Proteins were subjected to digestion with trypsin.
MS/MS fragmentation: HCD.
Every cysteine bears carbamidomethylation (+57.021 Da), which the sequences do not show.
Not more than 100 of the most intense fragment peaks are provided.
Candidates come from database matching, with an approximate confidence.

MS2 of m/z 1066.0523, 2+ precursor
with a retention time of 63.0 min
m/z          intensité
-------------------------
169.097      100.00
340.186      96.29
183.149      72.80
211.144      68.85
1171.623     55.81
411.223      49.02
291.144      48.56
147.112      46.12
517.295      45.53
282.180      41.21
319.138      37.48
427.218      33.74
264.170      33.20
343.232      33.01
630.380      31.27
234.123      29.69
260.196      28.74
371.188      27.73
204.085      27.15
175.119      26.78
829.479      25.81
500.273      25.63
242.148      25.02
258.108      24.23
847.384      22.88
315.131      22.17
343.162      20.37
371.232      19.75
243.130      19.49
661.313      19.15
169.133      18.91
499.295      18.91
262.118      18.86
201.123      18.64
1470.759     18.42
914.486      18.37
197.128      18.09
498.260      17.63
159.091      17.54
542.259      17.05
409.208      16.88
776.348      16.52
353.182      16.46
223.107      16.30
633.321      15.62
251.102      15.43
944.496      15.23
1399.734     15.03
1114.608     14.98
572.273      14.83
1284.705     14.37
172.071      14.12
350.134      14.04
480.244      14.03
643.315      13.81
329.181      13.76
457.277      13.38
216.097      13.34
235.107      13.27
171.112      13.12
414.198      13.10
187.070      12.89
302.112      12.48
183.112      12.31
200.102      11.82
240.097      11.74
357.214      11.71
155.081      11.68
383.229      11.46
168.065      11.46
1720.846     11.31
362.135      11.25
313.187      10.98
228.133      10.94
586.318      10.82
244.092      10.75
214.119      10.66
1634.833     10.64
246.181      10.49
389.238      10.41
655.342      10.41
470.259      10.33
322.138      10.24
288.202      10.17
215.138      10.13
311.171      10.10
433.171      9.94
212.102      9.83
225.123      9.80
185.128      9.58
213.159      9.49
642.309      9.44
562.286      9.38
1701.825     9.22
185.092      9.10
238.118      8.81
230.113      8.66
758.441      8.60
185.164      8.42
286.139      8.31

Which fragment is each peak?
m/z 147.112: y(1)
m/z 169.097: b(2)
m/z 228.133: IGG internal
m/z 260.196: y(2)
m/z 264.170: b(3)-H2O
m/z 282.180: b(3)
m/z 286.139: DIG internal
m/z 313.187: AQI internal
m/z 315.131: DAQ internal
m/z 322.138: SYA internal
m/z 340.186: PLE internal
m/z 343.162: DIGG internal
m/z 350.134: YAD internal
m/z 353.182: IQE-H2O internal
m/z 371.188: IQE internal
m/z 371.232: y(3)-H2O
m/z 383.229: a(4)
m/z 389.238: y(3)
m/z 411.223: b(4)
m/z 427.218: PLES internal
m/z 470.259: a(5)
m/z 480.244: b(5)-H2O
m/z 498.260: b(5)
m/z 499.295: y(4)-H2O
m/z 500.273: y(4)-NH3
m/z 517.295: y(4)
m/z 586.318: y(11)++
m/z 630.380: y(5)
m/z 633.321: a(6)
m/z 643.315: b(6)-H2O
m/z 661.313: b(6)
m/z 758.441: y(6)
m/z 829.479: y(7)
m/z 847.384: b(8)
m/z 944.496: y(8)
m/z 1114.608: y(10)
m/z 1171.623: y(11)
m/z 1284.705: y(12)
m/z 1399.734: y(13)
m/z 1470.759: y(14)
m/z 1720.846: y(16)

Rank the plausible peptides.
* APLESYADIGGLDAQIQEIK - near certain, 99%

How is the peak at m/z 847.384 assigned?
The peak at m/z 847.384 is the ion b(8), which here means the first 8 residues (APLESYAD), charge 1+.

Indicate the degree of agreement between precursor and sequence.
Taking 1066.0495 as the calculated m/z, the error equals +2.6 ppm.